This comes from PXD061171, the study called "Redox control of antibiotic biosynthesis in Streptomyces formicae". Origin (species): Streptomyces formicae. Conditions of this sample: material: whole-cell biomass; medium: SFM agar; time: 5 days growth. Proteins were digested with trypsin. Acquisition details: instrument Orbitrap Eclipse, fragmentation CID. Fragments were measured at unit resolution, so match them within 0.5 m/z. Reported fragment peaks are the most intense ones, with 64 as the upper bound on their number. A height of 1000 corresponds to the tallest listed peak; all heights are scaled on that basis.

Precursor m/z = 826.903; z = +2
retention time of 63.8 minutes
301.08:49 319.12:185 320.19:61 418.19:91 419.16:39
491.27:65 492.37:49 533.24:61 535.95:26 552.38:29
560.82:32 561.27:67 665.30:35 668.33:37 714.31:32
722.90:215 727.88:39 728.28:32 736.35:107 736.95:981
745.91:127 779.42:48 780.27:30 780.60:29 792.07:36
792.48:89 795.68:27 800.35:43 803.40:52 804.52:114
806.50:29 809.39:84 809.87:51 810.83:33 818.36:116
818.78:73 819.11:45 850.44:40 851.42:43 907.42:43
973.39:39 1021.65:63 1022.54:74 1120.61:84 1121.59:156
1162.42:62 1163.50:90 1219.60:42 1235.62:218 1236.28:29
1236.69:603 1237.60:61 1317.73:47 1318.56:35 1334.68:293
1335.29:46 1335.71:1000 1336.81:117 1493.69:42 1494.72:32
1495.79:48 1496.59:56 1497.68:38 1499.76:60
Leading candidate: (tmtpro)-WSSNAGNVDVHY, probability 0.99
PTMs: a TMTpro tag on the N-terminus | Formula: C67[13C]7H106N18[15N]2O23 | Theoretical neutral mass: 1651.7915 Da | Matched intensity: 23% | Cleavages seen: 9 of 11 | Precursor neutral mass: 1651.791 Da | Specificity: one end was not made by the enzyme
Explained peaks:
1334.68 b10
1235.62 b9
319.12 y2
736.35 b11^2+
418.19 y3
1120.61 b8
491.27 b1
1162.42 y11
533.24 y4
803.40 y7
301.08 y2-H2O
779.42 b4
1317.73 b10-NH3
907.42 b6
850.44 b5
1318.56 b10-NH3 iso1
665.30 b3
728.28 y6-H2O
780.27 b4 iso1